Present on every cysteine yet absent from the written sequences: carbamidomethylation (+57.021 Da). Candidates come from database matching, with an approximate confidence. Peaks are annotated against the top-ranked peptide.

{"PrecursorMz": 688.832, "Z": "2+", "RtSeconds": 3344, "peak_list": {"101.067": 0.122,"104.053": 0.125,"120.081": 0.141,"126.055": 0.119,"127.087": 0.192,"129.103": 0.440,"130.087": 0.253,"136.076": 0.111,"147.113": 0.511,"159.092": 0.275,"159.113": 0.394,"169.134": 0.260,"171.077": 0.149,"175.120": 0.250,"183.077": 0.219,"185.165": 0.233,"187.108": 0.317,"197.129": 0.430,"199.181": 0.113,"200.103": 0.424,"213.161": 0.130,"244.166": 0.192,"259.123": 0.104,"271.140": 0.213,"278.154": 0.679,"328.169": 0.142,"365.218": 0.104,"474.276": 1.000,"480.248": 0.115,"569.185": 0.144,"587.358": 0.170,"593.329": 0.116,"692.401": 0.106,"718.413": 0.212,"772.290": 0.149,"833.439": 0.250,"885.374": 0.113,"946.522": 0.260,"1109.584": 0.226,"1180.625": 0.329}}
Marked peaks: [(147.113, "y1 +K"), (278.154, "y2 +M"), (474.276, "y4 +PV"), (587.358, "y5 +L"), (129.103, "y1-18"), (130.087, "y1-17"), (772.290, "b7-18"), (885.374, "b8-18"), (328.169, "internal-PVM"), (104.053, "immonium M"), (159.092, "immonium W")]
First choice: QSDDGTWLPVMK
Certainty: 0.90
Close rivals: n/a
Modified residues: none
Intensity explained: 39%
Cleavages seen: 4 of 11
Protein: Nicotinate phosphoribosyltransferase (HMPREF9195_00319, A0AA87TFJ3)
Protein positions: 332-343
Order not shown by the fragments: Q1-W7, P9-V10
Probably co-isolated: VNNDELVIDFAK (2+), giving y3 365.218, y4 480.248, y5 593.329, y6 692.401

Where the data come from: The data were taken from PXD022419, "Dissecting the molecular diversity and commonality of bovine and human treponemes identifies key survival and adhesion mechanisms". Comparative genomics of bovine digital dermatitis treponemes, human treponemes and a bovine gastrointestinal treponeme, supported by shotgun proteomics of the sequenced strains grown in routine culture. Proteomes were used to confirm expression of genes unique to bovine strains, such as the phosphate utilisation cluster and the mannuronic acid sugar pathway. The protease here was trypsin. Instrument for these spectra: Q Exactive.